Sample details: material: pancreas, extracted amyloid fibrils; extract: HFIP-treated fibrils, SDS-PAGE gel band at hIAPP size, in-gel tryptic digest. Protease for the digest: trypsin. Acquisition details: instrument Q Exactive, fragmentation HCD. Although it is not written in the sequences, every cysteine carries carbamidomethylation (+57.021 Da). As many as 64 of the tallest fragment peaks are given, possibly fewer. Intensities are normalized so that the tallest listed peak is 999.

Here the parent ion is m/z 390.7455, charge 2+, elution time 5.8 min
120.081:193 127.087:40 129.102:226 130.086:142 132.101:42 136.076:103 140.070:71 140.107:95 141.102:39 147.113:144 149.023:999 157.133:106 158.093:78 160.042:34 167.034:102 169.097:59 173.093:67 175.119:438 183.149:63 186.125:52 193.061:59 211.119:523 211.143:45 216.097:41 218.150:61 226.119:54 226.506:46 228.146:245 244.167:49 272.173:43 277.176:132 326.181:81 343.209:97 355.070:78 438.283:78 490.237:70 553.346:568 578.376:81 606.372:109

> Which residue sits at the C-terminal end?
That is arginine (R).

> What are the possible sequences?
ARLPAPR - 0.85

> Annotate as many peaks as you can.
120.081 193 unassigned
127.087 40 unassigned
129.102 226 unassigned
130.086 142 unassigned
132.101 42 unassigned
136.076 103 unassigned
140.070 71 unassigned
140.107 95 unassigned
141.102 39 internal-PA-CO
147.113 144 unassigned
149.023 999 unassigned
157.133 106 unassigned
158.093 78 y1-NH3+
160.042 34 unassigned
167.034 102 unassigned
169.097 59 internal-PA
173.093 67 unassigned
175.119 438 y1+
183.149 63 internal-LP-CO
186.125 52 unassigned
193.061 59 unassigned
211.119 523 b2-NH3+
211.143 45 internal-LP
216.097 41 unassigned
218.150 61 unassigned
226.119 54 unassigned
226.506 46 unassigned
228.146 245 b2+
244.167 49 unassigned
272.173 43 y2+
277.176 132 y5++
326.181 81 y3-NH3+
343.209 97 y3+
355.070 78 unassigned
438.283 78 b4+
490.237 70 unassigned
553.346 568 y5+
578.376 81 a6+
606.372 109 b6+